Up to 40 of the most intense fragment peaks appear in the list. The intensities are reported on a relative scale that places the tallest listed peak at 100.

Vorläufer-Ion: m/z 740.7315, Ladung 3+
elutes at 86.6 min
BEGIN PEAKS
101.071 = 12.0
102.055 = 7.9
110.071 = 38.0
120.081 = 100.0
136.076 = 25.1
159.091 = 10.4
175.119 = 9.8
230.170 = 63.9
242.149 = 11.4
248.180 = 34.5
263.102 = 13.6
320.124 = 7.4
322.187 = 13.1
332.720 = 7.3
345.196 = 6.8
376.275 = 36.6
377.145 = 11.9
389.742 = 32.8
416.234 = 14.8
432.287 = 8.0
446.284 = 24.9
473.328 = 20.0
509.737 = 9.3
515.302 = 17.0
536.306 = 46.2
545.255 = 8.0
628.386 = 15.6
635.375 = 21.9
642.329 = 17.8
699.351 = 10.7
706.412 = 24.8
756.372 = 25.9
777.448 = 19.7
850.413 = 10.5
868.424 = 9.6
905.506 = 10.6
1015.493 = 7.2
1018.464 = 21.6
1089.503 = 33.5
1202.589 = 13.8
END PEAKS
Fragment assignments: 376.28 [y1], 536.31 [y2], 635.38 [y3], 706.41 [y4], 777.45 [y5], 905.51 [y6], 345.20 [b1], 416.23 [b2], 642.33 [b4], 699.35 [b5], 756.37 [b6], 1018.46 [b8], 1089.50 [b9], 1202.59 [b10], 242.15 [internal-IQ], 263.10 [internal-FD], 320.12 [internal-GFD], 377.15 [internal-GGFD], 101.07 [immonium Q], 102.06 [immonium E], 120.08 [immonium F], 230.17 [intact tag]
Matches:
  (tmt)-DAPEGGFDAIIQAAVC(cam)K(tmt) [probable]
  (tmt)-DAPEGGFDAILQAAVC(cam)K(tmt) [unlikely]
These differ only by I and L, which have the same mass.
Calculated mass: 2219.1662 Da
Precursor error: +2.9 ppm
Bond coverage: 14 of 16
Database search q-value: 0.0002
Precursor neutral mass: 2219.173 Da
Order not fixed by the main ion series: P3-E4, F7-D8

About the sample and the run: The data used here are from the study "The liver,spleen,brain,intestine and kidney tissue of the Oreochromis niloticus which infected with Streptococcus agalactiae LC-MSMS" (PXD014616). Sample origin: Oreochromis niloticus niloticus. The digest was prepared with trypsin. Tandem mass spectra were obtained on Q Exactive by means of HCD fragmentation.